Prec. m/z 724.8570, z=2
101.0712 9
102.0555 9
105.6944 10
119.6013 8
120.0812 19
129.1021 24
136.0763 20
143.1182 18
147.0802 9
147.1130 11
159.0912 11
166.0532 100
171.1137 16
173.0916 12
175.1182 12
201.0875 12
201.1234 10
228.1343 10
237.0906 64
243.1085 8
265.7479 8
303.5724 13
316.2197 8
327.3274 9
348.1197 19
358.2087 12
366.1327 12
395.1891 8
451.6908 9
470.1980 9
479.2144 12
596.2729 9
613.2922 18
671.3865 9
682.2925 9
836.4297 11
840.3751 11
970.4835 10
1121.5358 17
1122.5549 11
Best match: AVAENQPFLIEAM(+15.99) [99%]
Modifications: oxidation on M13
Theoretical neutral mass: 1447.7017 Da
Cleavages seen: 6 of 12
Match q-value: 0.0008
From protein: 2-oxoisovalerate dehydrogenase subunit alpha, mitochondrial (BCKDHA, P11178)
Stretches of unproven order: A1-V2, A3-Q6, P7-L9
Peak assignments: 101.0712 Q immonium | 102.0555 E immonium | 120.0812 F immonium | 143.1182 a(2) | 166.0532 y(1) | 171.1137 b(2) | 173.0916 y(2)-CH4SO | 201.0875 int AE | 237.0906 y(2) | 243.1085 int NQ | 348.1197 y(3)-H2O | 366.1327 y(3) | 479.2144 y(4) | 596.2729 b(6)-NH3 | 613.2922 b(6) | 836.4297 y(7) | 840.3751 b(8)-NH3 | 970.4835 b(9)

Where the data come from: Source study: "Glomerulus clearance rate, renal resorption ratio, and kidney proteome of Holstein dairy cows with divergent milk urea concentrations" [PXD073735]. The sample was sourced from Bos taurus. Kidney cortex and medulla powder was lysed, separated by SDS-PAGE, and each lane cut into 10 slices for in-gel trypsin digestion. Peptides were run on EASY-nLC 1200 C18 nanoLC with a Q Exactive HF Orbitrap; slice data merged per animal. Sample conditions: strain: German Holstein; material: kidney cortex and medulla; medium: total mixed ration, 15% crude protein. The digest was prepared with trypsin. Data were collected on Q Exactive HF.